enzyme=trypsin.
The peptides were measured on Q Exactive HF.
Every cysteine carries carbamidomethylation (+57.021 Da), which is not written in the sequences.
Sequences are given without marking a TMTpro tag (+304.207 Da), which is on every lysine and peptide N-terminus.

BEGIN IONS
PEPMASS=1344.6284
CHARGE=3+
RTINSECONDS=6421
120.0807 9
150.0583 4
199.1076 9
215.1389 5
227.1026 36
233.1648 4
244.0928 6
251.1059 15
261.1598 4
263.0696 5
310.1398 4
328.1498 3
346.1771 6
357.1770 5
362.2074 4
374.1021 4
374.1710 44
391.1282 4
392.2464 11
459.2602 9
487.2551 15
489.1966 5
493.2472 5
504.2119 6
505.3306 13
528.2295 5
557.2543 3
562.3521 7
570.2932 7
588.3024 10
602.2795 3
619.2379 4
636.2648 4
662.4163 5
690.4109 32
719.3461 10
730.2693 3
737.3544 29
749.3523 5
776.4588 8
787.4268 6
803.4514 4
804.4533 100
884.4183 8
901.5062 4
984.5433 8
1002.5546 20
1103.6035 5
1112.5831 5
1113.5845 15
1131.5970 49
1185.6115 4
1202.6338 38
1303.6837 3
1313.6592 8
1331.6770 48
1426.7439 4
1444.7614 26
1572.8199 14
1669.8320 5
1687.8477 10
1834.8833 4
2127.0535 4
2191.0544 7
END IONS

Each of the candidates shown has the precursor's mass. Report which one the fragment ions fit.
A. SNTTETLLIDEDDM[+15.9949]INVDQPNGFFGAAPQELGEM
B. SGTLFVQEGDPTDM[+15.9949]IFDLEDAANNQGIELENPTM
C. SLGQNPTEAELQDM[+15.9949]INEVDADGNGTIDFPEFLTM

C, SLGQNPTEAELQDM[+15.9949]INEVDADGNGTIDFPEFLTM.

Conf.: very strong, 99%
Peak identities: 150.0583 -> y1, 251.1059 -> y2, 737.3544 -> y6, 884.4183 -> y7, 392.2464 -> b1, 505.3306 -> b2, 562.3521 -> b3, 690.4109 -> b4, 804.4533 -> b5, 901.5062 -> b6, 1002.5546 -> b7, 1131.5970 -> b8, 1202.6338 -> b9, 1331.6770 -> b10, 1444.7614 -> b11, 1572.8199 -> b12, 1687.8477 -> b13, 1834.8833 -> b14, 2191.0544 -> b17, 346.1771 -> y3-18, 493.2472 -> y4-18, 719.3461 -> y6-18, 787.4268 -> b5-17, 984.5433 -> b7-18, 1113.5845 -> b8-18, 1185.6115 -> b9-17, 1313.6592 -> b10-18, 1426.7439 -> b11-18, 1669.8320 -> b13-18, 2127.0535 -> b17-64, 662.4163 -> a4, 776.4588 -> a5, 1103.6035 -> a8, 1303.6837 -> a10, 199.1076 -> PT internal, 215.1389 -> TI internal, 227.1026 -> PE internal, 233.1648 -> FL-28 internal, 244.0928 -> QD internal, 261.1598 -> FL internal, 263.0696 -> DM[+15.9949] internal, 310.1398 -> PTE-18 internal, 328.1498 -> PTE internal, 357.1770 -> LQD internal, 362.2074 -> FLT internal, 374.1710 -> FPE internal, 391.1282 -> QDM[+15.9949] internal, 487.2551 -> PEFL internal, 489.1966 -> DFPE internal, 504.2119 -> LQDM[+15.9949] internal, 528.2295 -> PTEAE internal, 588.3024 -> PEFLT internal, 120.0807 -> Imm-F